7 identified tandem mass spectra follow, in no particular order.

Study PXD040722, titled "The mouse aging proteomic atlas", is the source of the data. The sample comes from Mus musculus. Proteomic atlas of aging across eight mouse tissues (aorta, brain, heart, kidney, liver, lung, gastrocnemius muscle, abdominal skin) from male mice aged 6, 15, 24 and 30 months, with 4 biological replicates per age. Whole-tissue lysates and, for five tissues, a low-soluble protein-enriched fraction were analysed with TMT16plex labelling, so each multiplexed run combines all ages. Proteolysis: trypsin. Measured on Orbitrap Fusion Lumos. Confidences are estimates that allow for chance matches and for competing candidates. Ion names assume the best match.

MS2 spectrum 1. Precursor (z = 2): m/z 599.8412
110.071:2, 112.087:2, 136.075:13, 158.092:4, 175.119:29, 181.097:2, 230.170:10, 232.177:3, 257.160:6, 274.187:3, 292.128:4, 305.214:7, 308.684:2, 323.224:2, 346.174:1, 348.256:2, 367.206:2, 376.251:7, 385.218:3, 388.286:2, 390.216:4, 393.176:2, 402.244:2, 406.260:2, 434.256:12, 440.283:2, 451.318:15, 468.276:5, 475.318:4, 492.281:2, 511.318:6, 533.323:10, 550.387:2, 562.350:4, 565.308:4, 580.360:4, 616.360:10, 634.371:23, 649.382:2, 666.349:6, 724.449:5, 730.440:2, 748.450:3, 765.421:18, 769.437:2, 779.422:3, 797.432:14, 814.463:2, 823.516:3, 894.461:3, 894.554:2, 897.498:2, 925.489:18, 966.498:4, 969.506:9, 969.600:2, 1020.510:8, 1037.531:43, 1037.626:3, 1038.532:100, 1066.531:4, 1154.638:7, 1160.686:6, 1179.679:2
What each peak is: y1 +R (175.119), y2 +V (274.187), y3 +Q (402.244), y4 +Y (565.308), y5 +T (666.349), y6 +V (765.421), b1 +[TMTpro]-E (434.256), b2 +V (533.323), b3 +T (634.371), b4 +Y (797.432), b5 +Q (925.489), y1-NH3 (158.092), y2-NH3 (257.160), y3-NH3 (385.218), b3-H2O (616.360), b4-H2O (779.422), a1 (406.260), a4 (769.437), a5 (897.498), internal TYQ (393.176), imm. R-NH3 (112.087), imm. Y (136.075), tag ion (305.214)
Proposed peptide: [TMTpro]-EVTYQVR (0.99)
Matched intensity: 40%; Order not shown by the fragments: none

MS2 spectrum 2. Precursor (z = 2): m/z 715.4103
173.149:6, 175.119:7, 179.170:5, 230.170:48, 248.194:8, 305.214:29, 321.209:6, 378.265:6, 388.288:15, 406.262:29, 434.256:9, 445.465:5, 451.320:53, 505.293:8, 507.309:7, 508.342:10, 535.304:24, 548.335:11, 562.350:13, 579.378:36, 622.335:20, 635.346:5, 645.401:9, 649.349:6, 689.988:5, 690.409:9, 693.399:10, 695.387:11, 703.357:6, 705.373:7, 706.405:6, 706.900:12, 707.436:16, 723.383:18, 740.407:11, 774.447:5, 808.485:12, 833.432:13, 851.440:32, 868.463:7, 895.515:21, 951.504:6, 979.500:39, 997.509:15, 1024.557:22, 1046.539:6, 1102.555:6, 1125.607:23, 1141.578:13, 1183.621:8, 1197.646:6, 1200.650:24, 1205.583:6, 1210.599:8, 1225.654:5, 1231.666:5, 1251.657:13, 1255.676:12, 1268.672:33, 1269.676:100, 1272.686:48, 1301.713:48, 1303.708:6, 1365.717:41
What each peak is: y1 +K[TMTpro] (451.320), y2 +Q (579.378), y3 +Q (707.436), y4 +T (808.485), y5 +S (895.515), y6 +E (1024.557), b1 +[TMTpro]-T (406.262), b2 +E (535.304), b3 +S (622.335), b4 +T (723.383), b5 +Q (851.440), b6 +Q (979.500), y2-NH3 (562.350), y3-NH3 (690.409), b4-H2O (705.373), b5-H2O (833.432), a1 (378.265), a2 (507.309), a4 (695.387), a6 (951.504), parent-H2O^2 (706.405), parent-NH3^2 (706.900), tag ion (305.214)
Proposed peptide: [TMTpro]-TESTQQK[TMTpro] (0.99)
Matched intensity: 41%; Order not shown by the fragments: none

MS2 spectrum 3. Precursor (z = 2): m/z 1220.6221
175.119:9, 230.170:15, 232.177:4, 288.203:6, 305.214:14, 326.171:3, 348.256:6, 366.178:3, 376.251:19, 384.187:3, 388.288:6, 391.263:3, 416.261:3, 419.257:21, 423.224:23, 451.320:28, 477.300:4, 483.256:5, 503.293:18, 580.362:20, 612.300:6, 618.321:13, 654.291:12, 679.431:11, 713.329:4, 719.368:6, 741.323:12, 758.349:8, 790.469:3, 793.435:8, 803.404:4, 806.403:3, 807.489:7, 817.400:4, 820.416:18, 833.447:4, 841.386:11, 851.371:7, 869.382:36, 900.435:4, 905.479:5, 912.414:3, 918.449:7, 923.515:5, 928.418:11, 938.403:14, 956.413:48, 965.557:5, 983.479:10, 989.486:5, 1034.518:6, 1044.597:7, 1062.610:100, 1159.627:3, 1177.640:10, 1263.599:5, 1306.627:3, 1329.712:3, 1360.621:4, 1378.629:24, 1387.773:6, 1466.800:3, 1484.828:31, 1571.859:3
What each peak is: y1 +K[+304.2071] (451.320), y2 +E (580.362), y3 +V (679.431), y4 +Q (807.489), y6 +GT (965.557), y7 +P (1062.610), y8 +D (1177.640), y10 +PL (1387.773), y11 +P (1484.828), y12 +S (1571.859), b1 +[+304.2071]-A (376.251), b3 +EC[+45.9877] (654.291), b4 +S (741.323), b5 +Q (869.382), b6 +S (956.413), b9 +PPL (1263.599), b10 +D (1378.629), y4-NH3 (790.469), y7-H2O (1044.597), y8-H2O (1159.627), b5-H2O (851.371), b6-H2O (938.403), b10-H2O (1360.621), a1 (348.256), a2 (477.300), a4 (713.329), a5 (841.386), a6 (928.418), internal PLD (326.171), internal PGTQ (384.187), internal PPLD (423.224), internal PGTQV (483.256), internal PGTQVE (612.300), tag ion (305.214)
Proposed peptide: [+304.2071]-AEC[+45.9877]SQSPPLDPGTQVEK[+304.2071] (0.90)

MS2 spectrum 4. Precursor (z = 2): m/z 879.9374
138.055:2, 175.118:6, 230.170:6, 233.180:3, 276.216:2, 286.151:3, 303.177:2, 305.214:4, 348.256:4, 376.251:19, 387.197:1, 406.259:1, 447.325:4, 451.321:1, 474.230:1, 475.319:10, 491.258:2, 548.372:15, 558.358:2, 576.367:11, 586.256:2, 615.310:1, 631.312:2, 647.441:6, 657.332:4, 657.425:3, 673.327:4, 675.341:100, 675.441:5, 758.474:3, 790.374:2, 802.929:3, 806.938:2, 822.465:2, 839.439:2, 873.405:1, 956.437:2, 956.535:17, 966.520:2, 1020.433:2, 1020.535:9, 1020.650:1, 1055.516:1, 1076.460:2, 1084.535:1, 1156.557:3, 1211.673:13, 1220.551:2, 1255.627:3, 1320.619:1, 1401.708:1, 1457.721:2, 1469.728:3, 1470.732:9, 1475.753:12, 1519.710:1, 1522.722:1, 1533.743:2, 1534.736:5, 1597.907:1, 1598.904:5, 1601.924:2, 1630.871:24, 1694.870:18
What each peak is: y1 +R (175.118), y2 +Q (303.177), y4 +ST (491.258), y6 +PS (675.341), y7 +D (790.374), b1 +[TMTpro]-A (376.251), b2 +V (475.319), b3 +T (576.367), b4 +V (675.441), b5 +M[Oxidation] (822.465), b7 +M[Oxidation]D (1084.535), y2-NH3 (286.151), y3-NH3 (387.197), y4-NH3 (474.230), y6-H2O (657.332), y8-CH4SO (873.405), y11-CH4SO (1220.551), b3-H2O (558.358), b4-H2O (657.425), b5-CH4SO (758.474), b7-CH4SO (1020.535), a1 (348.256), a2 (447.325), a3 (548.372), a4 (647.441), tag ion (305.214)
Proposed peptide: [TMTpro]-AVTVM[Oxidation]M[Oxidation]DPSSTQR (0.99)
Matched intensity: 57%; Order not shown by the fragments: P8-S9, S10-T11

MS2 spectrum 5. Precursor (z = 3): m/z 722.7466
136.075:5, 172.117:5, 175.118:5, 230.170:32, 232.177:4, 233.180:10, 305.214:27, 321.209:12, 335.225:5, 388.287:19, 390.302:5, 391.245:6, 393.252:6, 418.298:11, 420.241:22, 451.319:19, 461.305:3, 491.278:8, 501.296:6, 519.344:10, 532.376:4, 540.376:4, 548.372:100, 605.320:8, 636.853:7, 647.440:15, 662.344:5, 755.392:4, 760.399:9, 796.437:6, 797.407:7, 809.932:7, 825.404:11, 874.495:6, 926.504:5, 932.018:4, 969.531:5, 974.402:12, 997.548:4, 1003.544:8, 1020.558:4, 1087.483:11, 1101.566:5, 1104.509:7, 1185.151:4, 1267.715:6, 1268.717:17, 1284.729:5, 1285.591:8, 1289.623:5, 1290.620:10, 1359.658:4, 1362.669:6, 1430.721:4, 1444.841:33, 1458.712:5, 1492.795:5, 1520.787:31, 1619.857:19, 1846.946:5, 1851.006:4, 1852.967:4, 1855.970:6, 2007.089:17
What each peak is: y1 +K[+304.2071] (451.319), y2 +P (548.372), y3 +V (647.440), y4^2 +K[+304.2071] (540.376), b1 +[+304.2071]-D (420.241), b2 +A (491.278), b3 +N (605.320), b4 +G (662.344), b5 +Y (825.404), b6 +C[+45.9877] (974.402), b7 +I (1087.483), b8^2 +K[+304.2071] (760.399), b9^2 +V (809.932), a5 (797.407), imm. Y (136.075), tag ion (305.214)
Proposed peptide: [+304.2071]-DANGYC[+45.9877]IK[+304.2071]VPK[+304.2071] (0.90)

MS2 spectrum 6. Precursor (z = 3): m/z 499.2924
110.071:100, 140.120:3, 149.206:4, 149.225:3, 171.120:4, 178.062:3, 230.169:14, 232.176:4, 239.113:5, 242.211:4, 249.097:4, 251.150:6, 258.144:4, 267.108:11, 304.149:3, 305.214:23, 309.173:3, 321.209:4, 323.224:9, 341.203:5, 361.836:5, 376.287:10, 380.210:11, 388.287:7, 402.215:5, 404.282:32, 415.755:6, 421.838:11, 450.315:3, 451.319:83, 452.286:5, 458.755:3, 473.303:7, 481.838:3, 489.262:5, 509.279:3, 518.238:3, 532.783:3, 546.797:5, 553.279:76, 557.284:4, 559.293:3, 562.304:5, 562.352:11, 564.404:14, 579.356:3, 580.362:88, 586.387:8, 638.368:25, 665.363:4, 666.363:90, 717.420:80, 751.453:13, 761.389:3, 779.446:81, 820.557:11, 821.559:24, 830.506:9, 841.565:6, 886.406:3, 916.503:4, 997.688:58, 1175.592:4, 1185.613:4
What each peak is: y1 +K[+304.2071] (451.319), y2 +E (580.362), y3 +H (717.420), y4 +L (830.506), y4^2 (415.755), y6^2 +C[+45.9877]L (546.797), b1 +[+304.2071]-V (404.282), b2 +C[+45.9877] (553.279), b3 +L (666.363), b4 +L (779.446), b5 +H (916.503), b5^2 (458.755), y2-H2O (562.352), a1 (376.287), a3 (638.368), a4 (751.453), internal HE-CO (239.113), internal HE-H2O (249.097), internal LH (251.150), internal HE (267.108), imm. H (110.071), tag ion (305.214)
Proposed peptide: [+304.2071]-VC[+45.9877]LLHEK[+304.2071] (0.90)

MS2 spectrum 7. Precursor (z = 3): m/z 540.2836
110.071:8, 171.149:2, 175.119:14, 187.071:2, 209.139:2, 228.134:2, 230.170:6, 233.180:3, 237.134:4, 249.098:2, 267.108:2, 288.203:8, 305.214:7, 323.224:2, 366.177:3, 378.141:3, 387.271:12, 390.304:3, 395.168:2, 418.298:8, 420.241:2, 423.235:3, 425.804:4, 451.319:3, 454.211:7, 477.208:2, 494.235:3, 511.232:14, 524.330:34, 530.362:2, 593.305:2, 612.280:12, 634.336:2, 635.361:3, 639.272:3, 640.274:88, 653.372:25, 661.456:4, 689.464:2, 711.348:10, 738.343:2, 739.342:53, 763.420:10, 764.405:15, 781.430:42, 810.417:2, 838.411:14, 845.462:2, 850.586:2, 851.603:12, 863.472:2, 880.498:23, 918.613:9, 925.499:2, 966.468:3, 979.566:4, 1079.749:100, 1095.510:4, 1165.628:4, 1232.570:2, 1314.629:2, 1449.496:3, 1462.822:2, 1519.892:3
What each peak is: y1 +R (175.119), y2 +I (288.203), y3 +V (387.271), y4 +H (524.330), y5 +E (653.372), y6 +Q (781.430), y7 +V (880.498), y8 +V (979.566), y10 +GE (1165.628), b1 +[+304.2071]-C[+45.9877] (454.211), b2 +G (511.232), b3 +E (640.274), b4 +V (739.342), b5 +V (838.411), b6 +Q (966.468), b7 +E (1095.510), b8 +H (1232.570), y5-H2O (635.361), y6-H2O (763.420), y6-NH3 (764.405), y7-NH3 (863.472), a3 (612.280), a4 (711.348), a5 (810.417), internal GE (187.071), internal HV-CO (209.139), internal VQ (228.134), internal HV (237.134), internal EH-H2O (249.098), internal EH (267.108), internal EHV (366.177), internal QEH (395.168), internal VQEH (494.235), imm. H (110.071), tag ion (305.214)
Proposed peptide: [+304.2071]-C[+45.9877]GEVVQEHVIR (0.90)